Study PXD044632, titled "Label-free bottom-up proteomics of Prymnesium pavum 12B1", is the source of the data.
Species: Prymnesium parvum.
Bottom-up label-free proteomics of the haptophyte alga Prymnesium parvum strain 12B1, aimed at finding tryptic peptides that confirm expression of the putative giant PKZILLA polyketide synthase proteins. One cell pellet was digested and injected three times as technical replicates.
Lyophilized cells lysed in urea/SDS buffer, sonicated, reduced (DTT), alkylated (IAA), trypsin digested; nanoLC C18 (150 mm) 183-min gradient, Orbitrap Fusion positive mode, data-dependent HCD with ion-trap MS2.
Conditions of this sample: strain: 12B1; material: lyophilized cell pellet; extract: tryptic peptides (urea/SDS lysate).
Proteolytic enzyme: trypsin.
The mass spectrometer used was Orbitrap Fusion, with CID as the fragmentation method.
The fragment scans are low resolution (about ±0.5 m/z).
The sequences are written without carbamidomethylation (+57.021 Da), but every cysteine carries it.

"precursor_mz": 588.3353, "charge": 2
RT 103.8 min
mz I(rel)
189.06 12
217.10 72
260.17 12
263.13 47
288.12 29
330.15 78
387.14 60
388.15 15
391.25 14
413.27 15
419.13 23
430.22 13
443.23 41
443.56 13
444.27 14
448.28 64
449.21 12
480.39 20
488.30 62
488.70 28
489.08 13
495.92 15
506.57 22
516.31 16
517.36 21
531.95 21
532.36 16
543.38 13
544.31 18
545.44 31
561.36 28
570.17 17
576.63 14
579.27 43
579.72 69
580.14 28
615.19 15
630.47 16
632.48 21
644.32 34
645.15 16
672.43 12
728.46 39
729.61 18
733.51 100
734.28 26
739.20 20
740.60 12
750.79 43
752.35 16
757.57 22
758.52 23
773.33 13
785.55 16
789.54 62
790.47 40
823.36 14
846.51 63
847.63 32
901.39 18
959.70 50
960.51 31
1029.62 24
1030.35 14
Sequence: SELITALGMLK, 0.99
Chemical formula: C52H94N12O16S
Calculated monoisotopic mass: 1174.6631 Da
Precursor error: -6.0 ppm
Share of listed intensity explained: 47%
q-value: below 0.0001
Protein match: Calmodulin (AB1Y20_000875, A0AB34K9E8)
Organism: Prymnesium parvum
Neutral mass: 1174.656 Da
Matched peaks: 189.06 is a2, 217.10 is b2, 260.17 is y2, 330.15 is b3, 391.25 is y3, 430.22 is y4-H2O, 443.23 is b4, 448.28 is y4, 449.21 is y4 13C, 480.39 is y9^2, 516.31 is a5, 544.31 is b5, 561.36 is y5, 579.72 is p-H2O^2, 632.48 is y6, 728.46 is b7, 729.61 is b7 13C, 733.51 is y7, 785.55 is b8, 846.51 is y8, 847.63 is y8 13C, 959.70 is y9, 960.51 is y9 13C, 1029.62 is b10